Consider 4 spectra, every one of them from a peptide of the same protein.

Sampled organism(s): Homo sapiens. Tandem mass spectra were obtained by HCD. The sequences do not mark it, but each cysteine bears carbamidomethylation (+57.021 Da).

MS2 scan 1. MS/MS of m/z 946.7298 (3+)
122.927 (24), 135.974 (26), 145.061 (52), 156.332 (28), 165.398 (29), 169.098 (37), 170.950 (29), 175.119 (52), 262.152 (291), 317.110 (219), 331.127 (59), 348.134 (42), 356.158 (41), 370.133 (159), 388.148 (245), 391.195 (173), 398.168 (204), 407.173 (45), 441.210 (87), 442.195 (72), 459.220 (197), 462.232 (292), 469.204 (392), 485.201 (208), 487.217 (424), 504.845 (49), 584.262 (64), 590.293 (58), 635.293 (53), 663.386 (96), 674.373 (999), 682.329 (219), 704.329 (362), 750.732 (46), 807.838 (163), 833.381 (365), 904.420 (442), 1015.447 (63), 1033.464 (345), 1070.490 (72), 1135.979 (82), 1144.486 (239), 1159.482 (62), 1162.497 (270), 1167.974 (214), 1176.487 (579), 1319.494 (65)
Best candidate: GSGDAVPSGNEVSENM(+15.99)EEEAENQAESR (prob. 99%)
Fragment matches: y21²⁺ = 1176.487; y8 = 904.420; b6 = 487.217; b6-H2O = 469.204; y7 = 833.381; y6 = 704.329; y9 = 1033.464; y4 = 462.232; y2 = 262.152; y10 = 1162.497; b5 = 388.148; y10-H2O = 1144.486; b4 = 317.110; y21-NH3²⁺ = 1167.974; int. PSGNE = 485.201; a6 = 459.220; y3 = 391.195; b5-H2O = 370.133; b12 = 1070.490; b7 = 584.262; y9-H2O = 1015.447; int. SEN = 331.127; y5 = 590.293; y1 = 175.119; b2 = 145.061; int. PSGN = 356.158

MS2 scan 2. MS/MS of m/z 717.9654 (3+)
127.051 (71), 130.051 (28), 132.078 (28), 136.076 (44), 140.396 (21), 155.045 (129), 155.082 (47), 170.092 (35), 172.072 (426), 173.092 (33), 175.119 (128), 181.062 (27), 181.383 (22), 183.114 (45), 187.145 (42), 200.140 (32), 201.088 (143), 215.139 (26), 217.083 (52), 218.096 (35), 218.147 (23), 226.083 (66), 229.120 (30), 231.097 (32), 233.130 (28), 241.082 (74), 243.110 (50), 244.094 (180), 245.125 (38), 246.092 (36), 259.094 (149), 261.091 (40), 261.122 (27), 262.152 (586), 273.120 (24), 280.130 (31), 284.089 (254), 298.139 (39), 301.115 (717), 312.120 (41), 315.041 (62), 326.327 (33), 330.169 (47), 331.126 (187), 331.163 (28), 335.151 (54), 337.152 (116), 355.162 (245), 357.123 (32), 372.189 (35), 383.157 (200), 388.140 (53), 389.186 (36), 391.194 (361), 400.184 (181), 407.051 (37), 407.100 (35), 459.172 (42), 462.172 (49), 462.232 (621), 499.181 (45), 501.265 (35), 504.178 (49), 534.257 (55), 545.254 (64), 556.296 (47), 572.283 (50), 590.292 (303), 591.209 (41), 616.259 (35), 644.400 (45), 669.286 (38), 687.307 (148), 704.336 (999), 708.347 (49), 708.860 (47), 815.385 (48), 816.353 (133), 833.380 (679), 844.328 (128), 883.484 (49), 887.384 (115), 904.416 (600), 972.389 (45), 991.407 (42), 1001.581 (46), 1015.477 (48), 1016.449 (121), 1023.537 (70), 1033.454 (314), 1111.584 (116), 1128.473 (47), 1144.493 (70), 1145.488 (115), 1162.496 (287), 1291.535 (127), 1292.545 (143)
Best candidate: GNEVSENMEEEAENQAESR (prob. 99%)
Fragment matches: y6 = 704.336; b3 = 301.115; y7 = 833.380; y4 = 462.232; y8 = 904.416; y2 = 262.152; b2 = 172.072; y3 = 391.194; y9 = 1033.454; y5 = 590.292; y10 = 1162.496; b3-NH3 = 284.089; b4-NH3 = 383.157; int. SEN = 331.126; b4 = 400.184; int. NE = 244.094; int. EE = 259.094; y6-NH3 = 687.307; y11 13C = 1292.545; int. EA = 201.088; y7-NH3 = 816.353; b2-NH3 = 155.045; y1 = 175.119; y11 = 1291.535; y8-NH3 = 887.384; int. EE-H2O = 241.082; y10-H2O = 1144.493; int. NE-H2O = 226.083; int. SE = 217.083; y5-H2O = 572.283; int. NQ = 243.110; int. ENME = 504.178; int. EEEA = 459.172; int. ME = 261.091; y2-NH3 = 245.125; int. NM = 246.092; int. NM-CO = 218.096; b6 = 616.259; a4 = 372.189; int. EA-CO = 173.092; int. EE-CO = 231.097; int. EV = 229.120; a3 = 273.120

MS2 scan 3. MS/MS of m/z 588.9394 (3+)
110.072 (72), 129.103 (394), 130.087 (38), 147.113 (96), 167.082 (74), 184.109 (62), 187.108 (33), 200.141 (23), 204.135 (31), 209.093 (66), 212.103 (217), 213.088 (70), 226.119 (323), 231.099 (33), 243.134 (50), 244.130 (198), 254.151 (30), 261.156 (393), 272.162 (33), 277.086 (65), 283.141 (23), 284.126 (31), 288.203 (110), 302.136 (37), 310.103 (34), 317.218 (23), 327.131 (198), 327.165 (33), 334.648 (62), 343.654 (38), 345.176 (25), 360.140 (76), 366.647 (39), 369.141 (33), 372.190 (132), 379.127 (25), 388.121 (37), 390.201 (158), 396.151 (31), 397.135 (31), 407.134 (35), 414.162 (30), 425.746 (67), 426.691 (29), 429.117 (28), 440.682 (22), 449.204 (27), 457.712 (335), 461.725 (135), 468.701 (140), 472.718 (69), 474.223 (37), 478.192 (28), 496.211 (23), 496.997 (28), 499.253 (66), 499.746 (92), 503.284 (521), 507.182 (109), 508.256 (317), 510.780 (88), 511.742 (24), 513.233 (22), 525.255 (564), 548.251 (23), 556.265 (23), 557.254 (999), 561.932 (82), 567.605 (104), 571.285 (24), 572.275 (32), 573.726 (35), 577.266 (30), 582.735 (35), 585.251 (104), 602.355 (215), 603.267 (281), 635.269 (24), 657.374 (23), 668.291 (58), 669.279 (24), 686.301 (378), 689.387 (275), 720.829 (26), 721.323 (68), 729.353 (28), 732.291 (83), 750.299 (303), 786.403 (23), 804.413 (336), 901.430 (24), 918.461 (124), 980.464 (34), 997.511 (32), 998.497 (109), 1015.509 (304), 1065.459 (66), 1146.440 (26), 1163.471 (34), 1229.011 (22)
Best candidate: DKTEEM(+15.99)PNDSVLENK (prob. 99%)
Fragment matches: y4 = 503.284; y1-H2O = 129.103; y2 = 261.156; b6-CH4SO = 686.301; y7 = 804.413; b2-H2O = 226.119; y9²⁺ = 508.256; y9 = 1015.509; b6 = 750.299; b5 = 603.267; y6 = 689.387; int. PN = 212.103; y5 = 602.355; int. PND = 327.131; b2 = 244.130; y3 = 390.201; y3-H2O = 372.190; y8 = 918.461; y9-NH3 = 998.497; b5-H2O = 585.251; p-CH4SO³⁺ = 567.605; y1 = 147.113; y9-NH3²⁺ = 499.746; b6-H2O = 732.291; int. TEE = 360.140; int. TE-H2O = 213.088; y9-H2O²⁺ = 499.253; int. EM(+15.99) = 277.086; int. PN-CO = 184.109; int. LE = 243.134; b6-H2O²⁺ = 366.647; y1-NH3 = 130.087; b4 = 474.223; b5²⁺ = 302.136; b10-NH3²⁺ = 573.726; b10 = 1163.471; int. TE = 231.099; b3-H2O = 327.165; int. SV = 187.108; y9-H2O = 997.511; int. PNDS = 414.162; b10-NH3 = 1146.440; b3 = 345.176; y8-NH3 = 901.430; y7-H2O = 786.403; int. PNDSV = 513.233

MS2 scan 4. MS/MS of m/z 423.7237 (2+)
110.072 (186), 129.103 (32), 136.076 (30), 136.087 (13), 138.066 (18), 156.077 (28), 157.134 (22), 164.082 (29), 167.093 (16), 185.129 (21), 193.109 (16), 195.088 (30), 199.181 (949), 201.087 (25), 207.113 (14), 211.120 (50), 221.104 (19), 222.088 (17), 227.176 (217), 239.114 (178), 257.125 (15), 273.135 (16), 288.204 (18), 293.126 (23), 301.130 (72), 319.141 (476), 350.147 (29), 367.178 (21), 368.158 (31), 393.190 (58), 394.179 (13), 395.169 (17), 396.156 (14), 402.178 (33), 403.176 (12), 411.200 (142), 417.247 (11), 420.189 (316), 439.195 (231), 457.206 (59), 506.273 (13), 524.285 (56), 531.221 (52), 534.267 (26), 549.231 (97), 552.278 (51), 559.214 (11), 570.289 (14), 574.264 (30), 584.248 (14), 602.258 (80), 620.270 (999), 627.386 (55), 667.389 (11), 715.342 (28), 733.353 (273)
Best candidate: LLAETHY (prob. 99%)
Fragment matches: y5 = 620.270; a2 = 199.181; y2 = 319.141; y3 = 420.189; y6 = 733.353; int. AETH = 439.195; b2 = 227.176; imm. H = 110.072; int. TH = 239.114; y4 = 549.231; y5-H2O = 602.258; y2-H2O = 301.130; y4-H2O = 531.221; int. TH-CO = 211.120; y3-H2O = 402.178; int. ETH = 368.158; imm. Y = 136.076; int. ETH-H2O = 350.147; y6-H2O = 715.342; int. AE = 201.087; int. LA-CO = 157.134; int. LA = 185.129; y6²⁺ = 367.178; int. TH-H2O = 221.104

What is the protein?
Nuclear autoantigenic sperm protein (NASP, P49321).

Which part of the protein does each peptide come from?
DKTEEMPNDSVLENK (488-502), LLAETHY (582-588), GSGDAVPSGNEVSENMEEEAENQAESR (744-770), GNEVSENMEEEAENQAESR (752-770).

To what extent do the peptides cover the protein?
Sequence coverage: 49/788 residues, 6%.